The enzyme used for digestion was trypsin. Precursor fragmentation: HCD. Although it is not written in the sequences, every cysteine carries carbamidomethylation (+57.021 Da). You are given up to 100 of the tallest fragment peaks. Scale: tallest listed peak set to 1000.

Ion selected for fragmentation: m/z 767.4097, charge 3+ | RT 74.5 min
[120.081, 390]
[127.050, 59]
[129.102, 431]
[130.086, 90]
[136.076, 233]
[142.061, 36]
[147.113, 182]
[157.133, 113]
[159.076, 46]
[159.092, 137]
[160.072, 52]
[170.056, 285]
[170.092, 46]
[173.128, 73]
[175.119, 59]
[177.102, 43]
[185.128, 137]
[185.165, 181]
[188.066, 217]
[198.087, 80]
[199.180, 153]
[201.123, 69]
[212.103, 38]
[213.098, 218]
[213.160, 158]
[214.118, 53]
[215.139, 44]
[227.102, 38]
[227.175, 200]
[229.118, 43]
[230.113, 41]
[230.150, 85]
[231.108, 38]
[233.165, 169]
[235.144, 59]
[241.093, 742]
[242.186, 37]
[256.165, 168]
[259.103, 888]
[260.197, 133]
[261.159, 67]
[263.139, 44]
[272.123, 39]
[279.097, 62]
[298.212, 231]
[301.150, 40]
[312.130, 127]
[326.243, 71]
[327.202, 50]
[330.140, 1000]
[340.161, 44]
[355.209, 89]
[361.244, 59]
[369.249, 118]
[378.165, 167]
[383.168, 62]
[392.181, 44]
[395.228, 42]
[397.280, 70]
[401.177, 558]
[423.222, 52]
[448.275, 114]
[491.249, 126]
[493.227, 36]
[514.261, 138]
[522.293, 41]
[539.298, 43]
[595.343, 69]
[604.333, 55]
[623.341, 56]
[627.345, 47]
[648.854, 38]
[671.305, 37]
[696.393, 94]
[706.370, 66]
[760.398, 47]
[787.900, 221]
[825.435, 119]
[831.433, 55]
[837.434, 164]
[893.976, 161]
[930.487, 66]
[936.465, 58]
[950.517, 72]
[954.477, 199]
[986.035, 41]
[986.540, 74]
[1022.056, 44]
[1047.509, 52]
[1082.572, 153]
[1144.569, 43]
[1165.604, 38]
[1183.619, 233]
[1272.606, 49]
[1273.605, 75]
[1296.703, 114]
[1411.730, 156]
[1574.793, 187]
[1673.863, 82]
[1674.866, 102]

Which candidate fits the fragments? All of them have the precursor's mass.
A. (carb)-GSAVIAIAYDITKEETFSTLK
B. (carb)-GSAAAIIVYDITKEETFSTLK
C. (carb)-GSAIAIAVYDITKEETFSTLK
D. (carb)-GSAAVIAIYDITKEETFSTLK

Candidate B. Ion types: b and y; matched: 18 for A, 27 for B, 21 for C and 20 for D.

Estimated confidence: very strong, 99%
Ion assignments: 120.08 [imm F], 129.10 [y1-H2O], 130.09 [y1-NH3], 136.08 [imm Y], 147.11 [y1], 157.13 [int AI-CO], 159.08 [int SA], 160.07 [a2], 170.06 [b2-H2O], 185.13 [int AI], 185.17 [int IV-CO], 188.07 [b2], 199.18 [int II-CO], 201.12 [int DI-CO], 212.10 [int SAA-H2O], 213.16 [int IV], 214.12 [int AAA], 215.14 [int IT], 227.18 [int II], 229.12 [int DI], 230.11 [int SAA], 230.15 [int TK], 231.11 [a3], 235.14 [int VY-CO], 241.09 [b3-H2O], 242.19 [y2-H2O], 256.17 [int AAI], 259.10 [b3], 260.20 [y2], 263.14 [int VY], 279.10 [int YD], 298.21 [int AII], 301.15 [int SAAA], 312.13 [b4-H2O], 326.24 [int IIV], 327.20 [int AAAI], 330.14 [b4], 361.24 [y3], 369.25 [int AAII], 378.17 [int VYD], 383.17 [b5-H2O], 392.18 [int YDI], 397.28 [int AIIV], 401.18 [b5], 448.28 [y4], 491.25 [int IVYD], 493.23 [int YDIT], 514.26 [b6], 595.34 [y5], 627.35 [b7], 648.85 [y11++], 696.39 [y6], 706.37 [y12++], 787.90 [y13++], 825.44 [y7], 837.43 [y14++], 893.98 [y15++], 936.47 [y8-H2O], 950.52 [y16++], 954.48 [y8], 986.04 [y17++], 986.54 [y17++ isotope], 1082.57 [y9], 1165.60 [y10-H2O], 1183.62 [y10], 1296.70 [y11], 1411.73 [y12], 1574.79 [y13], 1673.86 [y14], 1674.87 [y14 isotope]